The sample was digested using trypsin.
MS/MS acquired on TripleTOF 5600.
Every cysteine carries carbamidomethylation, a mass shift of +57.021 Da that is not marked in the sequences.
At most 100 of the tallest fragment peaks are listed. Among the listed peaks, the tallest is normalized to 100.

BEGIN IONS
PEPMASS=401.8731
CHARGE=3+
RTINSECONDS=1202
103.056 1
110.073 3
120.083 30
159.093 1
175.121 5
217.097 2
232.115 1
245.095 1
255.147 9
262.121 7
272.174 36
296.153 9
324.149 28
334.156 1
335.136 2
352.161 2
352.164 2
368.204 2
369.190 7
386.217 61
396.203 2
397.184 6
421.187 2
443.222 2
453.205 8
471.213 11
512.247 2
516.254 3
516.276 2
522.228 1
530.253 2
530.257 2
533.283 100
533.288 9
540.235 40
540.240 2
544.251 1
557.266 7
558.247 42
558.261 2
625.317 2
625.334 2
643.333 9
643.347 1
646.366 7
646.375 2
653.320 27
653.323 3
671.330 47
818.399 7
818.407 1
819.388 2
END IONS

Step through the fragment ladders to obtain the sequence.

The neutral mass calculated from the precursor m/z 401.8731 and charge 3+ is 1202.597 Da.

The y ladder begins at 19.018 (water plus a proton) and is read from the C-terminus:
y1 175.121: +156.103 = R
y2 272.174: +97.053 = P
y3 386.217: +114.043 = N
y4 533.283: +147.066 = F
y5 646.366: +113.083 = L/I
Going from the last y ion to the whole peptide (MH+): 557.24 = a gap of unknown composition

b series, N-terminal end first, starting from the mass of a proton (1.007):
b2 324.149: +323.142 = a gap, perhaps H + W
b3 471.213: +147.064 = F
b4 558.247: +87.034 = S
b5 671.330: +113.083 = L/I
b6 818.399: +147.069 = F
Interval from the last b ion to the full peptide (MH+ less H2O): 367.20 = a gap of unknown composition

These steps get as far as <gap 323.142>FSLFNPR, leaving the gaps open. L = Leu or Ile.

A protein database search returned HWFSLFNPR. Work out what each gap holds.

HW accounts for the 323.142 gap (calc. 323.138).
Calculated mass 1202.599 Da; observed 1202.597 Da.

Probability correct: 0.99
Fragment assignments:
- 110.073: imm H
- 120.083: imm F
- 159.093: imm W
- 175.121: y1
- 255.147: y2-NH3
- 262.121: int FN
- 272.174: y2
- 296.153: a2
- 324.149: b2
- 334.156: int WF
- 368.204: y3-H2O
- 369.190: y3-NH3
- 386.217: y3
- 396.203: precursor-NH3³⁺
- 421.187: int WFS
- 443.222: a3
- 453.205: b3-H2O
- 471.213: b3
- 516.254: y4-NH3
- 530.253: a4
- 533.283: y4
- 540.235: b4-H2O
- 558.247: b4
- 643.333: a5
- 646.366: y5
- 653.320: b5-H2O
- 671.330: b5
- 818.399: b6